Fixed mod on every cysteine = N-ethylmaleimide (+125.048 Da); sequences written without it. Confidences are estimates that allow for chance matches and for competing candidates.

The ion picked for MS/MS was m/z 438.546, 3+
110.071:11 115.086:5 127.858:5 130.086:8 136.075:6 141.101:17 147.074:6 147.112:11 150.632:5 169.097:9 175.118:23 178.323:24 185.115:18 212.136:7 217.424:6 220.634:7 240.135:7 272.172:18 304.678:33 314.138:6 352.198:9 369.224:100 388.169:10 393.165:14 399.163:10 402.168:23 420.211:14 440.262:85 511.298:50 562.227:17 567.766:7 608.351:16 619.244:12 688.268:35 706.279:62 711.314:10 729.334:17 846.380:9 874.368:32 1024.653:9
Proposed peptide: SSSHYGSPAAPPR - 0.99
Elemental formula: C56H84N18O19
Matched intensity: 80%
Backbone bonds with an ion: 9 of 12
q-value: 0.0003
Precursor neutral mass: 1312.616 Da
Interpreted peaks:
  175.118 y1
  272.172 y2
  369.224 y3
  185.115 y3^2
  440.262 y4
  220.634 y4^2
  511.298 y5
  608.351 y6
  304.678 y6^2
  399.163 b4
  562.227 b5
  619.244 b6
  706.279 b7
  402.168 b8^2
  874.368 b9
  352.198 y3-17
  688.268 b7-18
  393.165 b8-18^2
  147.074 a2
  141.101 int PA-28
  169.097 int PA
  240.135 int PAA
  110.071 immonium H
  136.075 immonium Y

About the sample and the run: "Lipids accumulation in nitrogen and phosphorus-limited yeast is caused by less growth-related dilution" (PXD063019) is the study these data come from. Organisms in this study: Yarrowia lipolytica and Rhodotorula toruloides. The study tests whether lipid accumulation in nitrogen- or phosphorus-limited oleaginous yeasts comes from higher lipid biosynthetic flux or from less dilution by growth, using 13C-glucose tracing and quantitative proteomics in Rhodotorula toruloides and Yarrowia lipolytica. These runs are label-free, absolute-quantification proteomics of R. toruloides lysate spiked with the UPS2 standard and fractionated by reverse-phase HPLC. Enzyme: trypsin. Dissociation method: HCD.